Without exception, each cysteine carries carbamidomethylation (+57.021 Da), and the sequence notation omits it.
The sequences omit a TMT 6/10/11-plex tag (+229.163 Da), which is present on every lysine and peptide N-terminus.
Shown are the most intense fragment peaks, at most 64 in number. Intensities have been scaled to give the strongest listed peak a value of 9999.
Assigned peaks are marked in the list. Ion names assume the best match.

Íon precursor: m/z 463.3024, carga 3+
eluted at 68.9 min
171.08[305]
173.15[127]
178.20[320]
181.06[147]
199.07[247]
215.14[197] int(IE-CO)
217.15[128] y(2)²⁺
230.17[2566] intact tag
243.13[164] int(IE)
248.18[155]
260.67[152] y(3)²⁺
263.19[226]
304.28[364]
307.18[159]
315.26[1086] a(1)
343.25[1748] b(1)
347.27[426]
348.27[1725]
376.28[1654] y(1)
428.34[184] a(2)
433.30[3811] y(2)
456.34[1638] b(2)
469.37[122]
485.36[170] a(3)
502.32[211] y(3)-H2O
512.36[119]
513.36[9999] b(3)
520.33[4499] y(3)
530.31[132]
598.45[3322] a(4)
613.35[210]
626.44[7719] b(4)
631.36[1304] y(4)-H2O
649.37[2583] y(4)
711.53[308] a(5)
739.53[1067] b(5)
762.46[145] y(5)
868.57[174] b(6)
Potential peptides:
1. ILGLIESGK (prob. 0.99)
Mods: only the fixed ones | Elemental formula: C58[13C]8H116N12[15N]2O17 | Theoretical neutral mass: 1386.8852 Da | Matched intensity: 90% | Bond coverage: 8 of 8 | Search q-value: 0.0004 | Species: Mus musculus | Stretches of unproven order: none

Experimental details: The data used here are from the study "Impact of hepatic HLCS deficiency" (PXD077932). Sample organism: Mus musculus. The sample: run type: fraction series; material: liver; genotype: Hlcs floxed; time: 24 h fasted; tmt mix: eGFP-injected control and iCre-injected Hlcs liver knockout; fraction: 24. The protease here was trypsin. For these measurements the instrument was Orbitrap Fusion Lumos and fragmentation was done by HCD.